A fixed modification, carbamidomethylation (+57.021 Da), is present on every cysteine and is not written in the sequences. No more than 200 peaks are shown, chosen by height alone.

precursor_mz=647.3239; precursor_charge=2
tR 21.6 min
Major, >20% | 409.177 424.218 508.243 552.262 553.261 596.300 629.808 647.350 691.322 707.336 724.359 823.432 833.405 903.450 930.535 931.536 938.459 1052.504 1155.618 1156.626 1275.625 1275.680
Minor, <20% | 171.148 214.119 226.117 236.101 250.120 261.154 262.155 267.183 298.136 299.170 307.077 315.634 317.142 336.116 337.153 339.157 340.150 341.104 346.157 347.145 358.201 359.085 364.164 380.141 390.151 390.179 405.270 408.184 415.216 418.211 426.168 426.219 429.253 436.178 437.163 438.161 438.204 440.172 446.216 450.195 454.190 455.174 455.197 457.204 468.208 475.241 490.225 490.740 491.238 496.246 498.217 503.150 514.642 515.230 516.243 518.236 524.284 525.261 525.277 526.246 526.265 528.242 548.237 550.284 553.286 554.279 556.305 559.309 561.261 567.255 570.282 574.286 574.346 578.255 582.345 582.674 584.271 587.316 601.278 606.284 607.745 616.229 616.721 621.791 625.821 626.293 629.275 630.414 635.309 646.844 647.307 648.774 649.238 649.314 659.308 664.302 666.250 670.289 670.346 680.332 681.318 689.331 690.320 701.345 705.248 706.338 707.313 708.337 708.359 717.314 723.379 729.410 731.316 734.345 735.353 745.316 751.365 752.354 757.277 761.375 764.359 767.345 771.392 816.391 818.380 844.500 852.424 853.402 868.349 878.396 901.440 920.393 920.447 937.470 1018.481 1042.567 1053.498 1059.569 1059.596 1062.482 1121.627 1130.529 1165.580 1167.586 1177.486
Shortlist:
  QLDNVQATYNK, probability 99%
Modified residues: none | Matched intensity: 29% | Bonds covered: 9 of 10 | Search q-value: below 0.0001 | Residues the ladder does not order: N10-K11
What each peak is: 261.15: y2, 424.22: y3, 525.26: y4, 596.30: y5, 724.36: y6, 823.43: y7, 937.47: y8, 1052.50: y9, 1165.58: y10, 570.28: b5, 508.24: y4-NH3, 707.34: y6-NH3, 920.45: y8-NH3, 518.24: y9-NH3 2+, 574.29: y10-H2O 2+, 340.15: b3-NH3, 454.19: b4-NH3, 680.33: b6-H2O, 681.32: b6-NH3, 751.37: b7-H2O, 752.35: b7-NH3, 852.42: b8-H2O, 853.40: b8-NH3, 299.17: int(VQA), 450.20: int(ATYN), 457.20: int(DNVQ), 526.27: y4 13C, 708.34: y6-NH3 13C, 1053.50: y9 13C

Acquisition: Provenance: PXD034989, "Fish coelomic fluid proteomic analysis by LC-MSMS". The digest was prepared with trypsin. Instrument = timsTOF Pro.